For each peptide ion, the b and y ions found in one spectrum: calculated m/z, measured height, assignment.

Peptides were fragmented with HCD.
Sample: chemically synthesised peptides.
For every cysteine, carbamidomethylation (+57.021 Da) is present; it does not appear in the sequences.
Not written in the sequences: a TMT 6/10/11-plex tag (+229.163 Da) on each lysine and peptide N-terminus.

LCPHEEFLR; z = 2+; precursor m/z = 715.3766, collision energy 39
175.119  76% <y1>
288.203  14% <y2>
343.254  74% <b1>
369.202  43% <b4(2+)>
415.711  11% <y6(2+)>
433.723  65% <b5(2+)>
435.271  38% <y3>
464.238  4% <y7(2+)>
498.245  100% <b6(2+)>
503.285  82% <b2>
564.314  35% <y4>
571.779  35% <b7(2+)>
600.338  4% <b3>
628.321  7% <b8(2+)>
693.357  16% <y5>
737.397  24% <b4>
830.416  13% <y6>
866.439  20% <b5>
927.468  89% <y7>
995.482  20% <b6>
1087.499  41% <y8>
1142.550  11% <b7>
1255.634  16% <b8>

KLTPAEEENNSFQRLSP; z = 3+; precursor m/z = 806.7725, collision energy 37
116.071  23% <y1>
203.103  15% <y2>
294.218  27% <b1(2+)>
350.760  39% <b2(2+)>
401.284  100% <b3(2+)>
449.810  5% <b4(2+)>
472.288  7% <y4>
485.328  37% <b5(2+)>
549.850  43% <b6(2+)>
587.428  23% <b1>
614.371  39% <b7(2+)>
678.892  30% <b8(2+)>
700.512  15% <b2>
735.914  24% <b9(2+)>
747.415  13% <y6>
792.935  16% <b10(2+)>
801.560  20% <b3>
834.447  18% <y7>
836.451  8% <b11(2+)>
948.490  14% <y8>
969.650  4% <b5>
974.015  3% <b13(2+)>
1052.065  5% <b14(2+)>
1062.533  17% <y9>
1098.692  6% <b6>
1191.575  14% <y10>
1227.735  3% <b7>
1320.618  9% <y11>
1356.777  3% <b8>
1449.661  4% <y12>
1520.698  5% <y13>
1584.863  2% <b10>
1617.750  10% <y14>

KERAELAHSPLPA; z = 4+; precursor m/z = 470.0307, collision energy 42
187.108  100% <y2>
291.529  1% <b3(3+)>
294.218  1% <b1(2+)>
358.222  12% <b5(3+)>
358.739  1% <b2(2+)>
395.917  8% <b6(3+)>
419.596  33% <b7(3+)>
436.790  3% <b3(2+)>
465.282  10% <b8(3+)>
472.308  2% <b4(2+)>
494.293  16% <b9(3+)>
526.644  7% <b10(3+)>
536.829  39% <b5(2+)>
587.428  1% <b1>
593.371  43% <b6(2+)>
628.890  94% <b7(2+)>
697.419  7% <b8(2+)>
716.471  1% <b2>
740.935  2% <b9(2+)>
1072.651  2% <b5>
1256.773  2% <b7>

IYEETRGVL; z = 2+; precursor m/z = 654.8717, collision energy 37
132.102  19% <y1>
231.170  12% <y2>
343.254  79% <b1>
444.293  8% <y4>
506.318  30% <b2>
511.279  53% <b6(2+)>
539.790  20% <b7(2+)>
545.341  100% <y5>
589.324  44% <b8(2+)>
635.360  54% <b3>
674.383  23% <y6>
764.403  88% <b4>
803.426  21% <y7>
865.450  22% <b5>
966.489  91% <y8>

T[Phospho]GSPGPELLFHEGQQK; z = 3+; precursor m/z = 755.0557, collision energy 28
376.276  43% <y1>
411.184  18% <b1>
468.206  22% <b2>
478.262  78% <y6(2+)>
504.334  20% <y2>
551.796  40% <y7(2+)>
555.238  36% <b3>
608.338  22% <y8(2+)>
632.393  17% <y3>
664.880  22% <y9(2+)>
689.414  100% <y4>
723.355  36% <b11(2+)>
777.927  11% <y11(2+)>
787.876  41% <b12(2+)>
806.438  12% <y12(2+)>
816.387  9% <b13(2+)>
818.457  73% <y5>
854.965  52% <y13(2+)>
926.991  15% <y15(2+)>
935.407  41% <b7>
944.446  9% <b15(2+)>
955.516  48% <y6>
1048.491  28% <b8>
1102.584  21% <y7>
1161.575  18% <b9>
1308.644  13% <b10>

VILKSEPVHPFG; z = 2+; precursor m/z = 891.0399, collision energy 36
223.108  14% <y2>
320.160  43% <y3>
329.239  21% <b1>
442.323  20% <b2>
457.219  8% <y4>
555.407  16% <b3>
564.873  82% <b6(2+)>
613.400  69% <b7(2+)>
653.341  9% <y6>
662.934  100% <b8(2+)>
731.463  98% <b9(2+)>
779.990  5% <b10(2+)>
853.524  7% <b11(2+)>
912.665  30% <b4>
999.697  19% <b5>
1128.739  62% <b6>
1225.792  24% <b7>
1324.860  57% <b8>
1339.757  7% <y10>
1452.841  8% <y11>
1461.919  22% <b9>

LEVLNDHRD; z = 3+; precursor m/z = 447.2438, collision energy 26
214.106  7% <y3(2+)>
271.620  4% <y4(2+)>
290.146  3% <y2>
328.641  11% <y5(2+)>
343.254  5% <b1>
385.183  9% <y6(2+)>
427.205  34% <y3>
434.717  3% <y7(2+)>
472.297  54% <b2>
542.232  18% <y4>
571.365  100% <b3>
656.275  58% <y5>
684.449  21% <b4>
769.359  12% <y6>
798.492  3% <b5>
913.519  5% <b6>

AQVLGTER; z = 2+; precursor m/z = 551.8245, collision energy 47
175.119  76% <y1>
301.207  41% <b1>
304.162  5% <y2>
405.209  2% <y3>
429.266  100% <b2>
462.231  9% <y4>
528.334  57% <b3>
575.315  9% <y5>
641.418  15% <b4>
674.383  6% <y6>
698.440  13% <b5>
799.488  2% <b6>
802.442  4% <y7>

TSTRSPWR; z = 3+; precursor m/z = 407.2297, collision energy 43
175.119  100% <y1>
229.629  14% <y3(2+)>
331.218  28% <b1>
338.203  24% <b4(2+)>
361.198  20% <y2>
381.719  9% <b5(2+)>
418.250  24% <b2>
445.236  8% <y7(2+)>
458.251  41% <y3>
519.298  10% <b3>
523.285  6% <b7(2+)>
545.283  33% <y4>